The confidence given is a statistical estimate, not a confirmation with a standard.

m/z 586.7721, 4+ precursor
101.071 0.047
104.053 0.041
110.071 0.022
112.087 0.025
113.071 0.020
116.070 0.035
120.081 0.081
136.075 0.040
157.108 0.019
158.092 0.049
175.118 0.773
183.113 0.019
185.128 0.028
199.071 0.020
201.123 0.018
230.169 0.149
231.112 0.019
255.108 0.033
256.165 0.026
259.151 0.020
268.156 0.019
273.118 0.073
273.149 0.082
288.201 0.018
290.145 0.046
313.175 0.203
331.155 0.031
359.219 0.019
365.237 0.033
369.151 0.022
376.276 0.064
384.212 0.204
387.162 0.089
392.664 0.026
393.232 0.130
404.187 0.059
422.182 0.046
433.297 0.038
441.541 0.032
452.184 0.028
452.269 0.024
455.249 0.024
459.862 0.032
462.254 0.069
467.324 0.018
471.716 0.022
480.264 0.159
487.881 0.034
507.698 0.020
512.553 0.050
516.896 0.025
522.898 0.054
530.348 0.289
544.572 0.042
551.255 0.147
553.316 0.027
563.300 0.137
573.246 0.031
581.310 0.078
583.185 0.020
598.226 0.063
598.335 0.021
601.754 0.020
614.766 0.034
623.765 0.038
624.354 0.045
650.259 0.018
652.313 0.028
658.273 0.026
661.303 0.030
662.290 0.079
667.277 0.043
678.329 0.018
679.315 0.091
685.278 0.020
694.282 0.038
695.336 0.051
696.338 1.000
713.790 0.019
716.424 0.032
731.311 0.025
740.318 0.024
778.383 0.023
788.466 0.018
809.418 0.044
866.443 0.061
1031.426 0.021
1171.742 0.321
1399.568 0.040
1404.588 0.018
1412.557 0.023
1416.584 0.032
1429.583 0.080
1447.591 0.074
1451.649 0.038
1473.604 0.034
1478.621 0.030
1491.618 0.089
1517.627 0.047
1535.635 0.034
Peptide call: (+229.16)-YSTDIGTMTLESVQFNDR and a calcium ion in place of two protons (+37.947 Da), position not fixed by the fragments
Estimated probability: 90%
Competing matches: none close
Species: Nematostella vectensis
Interpreted peaks:
101.071: imm(Q)
104.053: imm(M)
112.087: imm(R-NH3)
120.081: imm(F)
136.075: imm(Y)
157.108: y1-H2O
158.092: y1-NH3
175.118: y1
230.169: cleaved tag
273.118: y2-NH3
290.145: y2
331.155: y5-H2O 2+
365.237: a1
387.162: y3-NH3
393.232: b1
404.187: y3
452.269: a2
462.254: b2-H2O
480.264: b2
507.698: y8-H2O 2+
551.255: y4
553.316: a3
563.300: b3-H2O
573.246: y9 2+
581.310: b3
614.766: y10-H2O 2+
623.765: y10 2+
661.303: y5-H2O
662.290: y5-NH3
678.329: b4-H2O
679.315: y5
696.338: b4
778.383: y6
809.418: b5
866.443: b6
1478.621: y12
1517.627: y13-H2O
1535.635: y13

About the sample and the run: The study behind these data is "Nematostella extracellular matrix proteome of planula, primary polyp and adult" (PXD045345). Sample source (organism): Nematostella vectensis. Sample details: material: decellularized mesoglea (extracellular matrix). The sample was digested using trypsin. The instrument was Q Exactive.